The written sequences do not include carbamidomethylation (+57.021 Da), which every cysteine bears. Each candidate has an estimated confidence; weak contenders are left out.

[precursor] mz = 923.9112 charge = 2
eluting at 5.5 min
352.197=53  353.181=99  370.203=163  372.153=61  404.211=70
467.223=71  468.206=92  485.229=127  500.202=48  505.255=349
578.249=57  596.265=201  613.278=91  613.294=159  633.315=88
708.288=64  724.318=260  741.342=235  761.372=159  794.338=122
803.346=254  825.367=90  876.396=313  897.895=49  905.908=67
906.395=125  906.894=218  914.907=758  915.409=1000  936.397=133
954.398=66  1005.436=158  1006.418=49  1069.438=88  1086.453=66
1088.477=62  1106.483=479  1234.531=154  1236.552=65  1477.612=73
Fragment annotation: y(3) +QEK (404.211); y(4) +T (505.255); y(5) +Q (633.315); y(6) +Q (761.372); y(7) +D (876.396); y(8) +E (1005.436); y(9) +T (1106.483); y(10) +Q (1234.531); y(12) +DQ (1477.612); y(13)++ +Q (803.346); b(3) +QIQ (370.203); b(4) +D (485.229); b(5) +Q (613.294); b(6) +Q (741.342); b(9) +TED (1086.453); y(9)-H2O (1088.477); y(13)-H2O++ (794.338); b(3)-H2O (352.197); b(3)-NH3 (353.181); b(4)-H2O (467.223); b(4)-NH3 (468.206); b(5)-NH3 (596.265); b(6)-NH3 (724.318); b(7)-NH3 (825.367); b(8)-NH3 (954.398); b(9)-NH3 (1069.438); parent-H2O++ (914.907); parent-NH3++ (915.409); int QDQQ (500.202)
Call: QIQDQQTEDQQTQEK
Estimated probability: 0.99
PTMs: none
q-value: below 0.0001
Measured neutral mass: 1845.808 Da

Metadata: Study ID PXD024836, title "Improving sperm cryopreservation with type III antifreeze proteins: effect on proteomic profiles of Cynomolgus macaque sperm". Proteins were digested with trypsin. Data were collected on timsTOF Pro.